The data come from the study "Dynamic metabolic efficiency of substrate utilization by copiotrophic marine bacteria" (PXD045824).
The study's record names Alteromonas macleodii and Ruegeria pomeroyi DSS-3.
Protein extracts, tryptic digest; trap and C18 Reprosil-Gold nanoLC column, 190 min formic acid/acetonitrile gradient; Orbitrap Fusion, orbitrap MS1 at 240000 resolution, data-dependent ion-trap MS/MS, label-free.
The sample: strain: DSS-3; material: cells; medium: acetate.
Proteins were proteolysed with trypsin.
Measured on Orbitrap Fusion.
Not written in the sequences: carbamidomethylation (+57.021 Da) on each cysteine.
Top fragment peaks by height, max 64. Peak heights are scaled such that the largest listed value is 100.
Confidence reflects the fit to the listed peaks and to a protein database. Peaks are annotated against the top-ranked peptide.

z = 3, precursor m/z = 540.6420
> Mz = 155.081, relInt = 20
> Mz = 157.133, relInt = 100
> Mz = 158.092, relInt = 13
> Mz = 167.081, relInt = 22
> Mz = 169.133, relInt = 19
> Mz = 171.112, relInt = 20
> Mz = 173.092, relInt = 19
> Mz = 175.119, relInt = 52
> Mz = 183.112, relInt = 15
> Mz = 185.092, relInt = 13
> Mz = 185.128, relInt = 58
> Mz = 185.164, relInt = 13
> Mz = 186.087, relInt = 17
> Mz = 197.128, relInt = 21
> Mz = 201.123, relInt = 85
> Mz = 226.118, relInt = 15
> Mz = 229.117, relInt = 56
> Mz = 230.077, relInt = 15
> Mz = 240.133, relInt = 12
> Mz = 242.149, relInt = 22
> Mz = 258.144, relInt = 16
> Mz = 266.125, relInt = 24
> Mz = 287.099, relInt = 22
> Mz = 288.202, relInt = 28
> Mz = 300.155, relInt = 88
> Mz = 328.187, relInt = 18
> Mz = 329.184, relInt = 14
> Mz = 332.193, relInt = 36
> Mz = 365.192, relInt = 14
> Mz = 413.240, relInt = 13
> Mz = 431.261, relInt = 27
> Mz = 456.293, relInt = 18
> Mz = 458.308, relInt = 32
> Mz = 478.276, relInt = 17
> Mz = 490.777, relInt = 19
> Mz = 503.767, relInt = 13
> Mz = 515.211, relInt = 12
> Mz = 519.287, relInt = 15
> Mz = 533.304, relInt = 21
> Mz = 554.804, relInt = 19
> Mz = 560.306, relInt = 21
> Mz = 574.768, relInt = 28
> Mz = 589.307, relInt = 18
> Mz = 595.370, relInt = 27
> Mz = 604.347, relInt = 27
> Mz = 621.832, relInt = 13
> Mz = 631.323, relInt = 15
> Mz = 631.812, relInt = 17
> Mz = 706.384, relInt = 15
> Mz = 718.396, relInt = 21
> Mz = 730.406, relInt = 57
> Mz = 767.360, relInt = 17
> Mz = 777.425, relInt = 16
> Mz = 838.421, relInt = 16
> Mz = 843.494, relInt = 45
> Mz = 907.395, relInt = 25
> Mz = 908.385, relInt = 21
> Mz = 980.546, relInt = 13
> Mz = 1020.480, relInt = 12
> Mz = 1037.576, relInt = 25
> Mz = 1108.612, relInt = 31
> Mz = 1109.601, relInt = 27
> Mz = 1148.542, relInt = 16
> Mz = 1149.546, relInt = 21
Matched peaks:
* 332.193 = y3 +GQK
* 431.261 = y4 +V
* 560.306 = y5 +E
* 730.406 = y7 +GI
* 843.494 = y8 +L
* 980.546 = y9 +H
* 490.777 = y9(2+)
* 1037.576 = y10 +G
* 519.287 = y10(2+)
* 1108.612 = y11 +A
* 554.804 = y11(2+)
* 604.347 = y12(2+) +V
* 718.396 = y14(2+) +DL
* 185.128 = b2 +LA
* 300.155 = b3 +D
* 413.240 = b4 +L
* 777.425 = b8
* 258.144 = y2-NH3
* 328.187 = y6-H2O(2+)
* 157.133 = a2
* 158.092 = int GQ-CO
* 171.112 = int VA
* 186.087 = int GQ
* 201.123 = int DL-CO
* 229.117 = int DL
* 266.125 = int AGH
* 365.192 = int VAGH
First choice: LADLVAGHLGIEVGQK
Posterior probability: 99%
Could also be: nothing close
Chemical formula: C72H122N20O22
Monoisotopic mass: 1618.9043 Da
Error: -0.1 ppm
Share of listed intensity explained: 55%
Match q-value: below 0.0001
Neutral mass: 1618.904 Da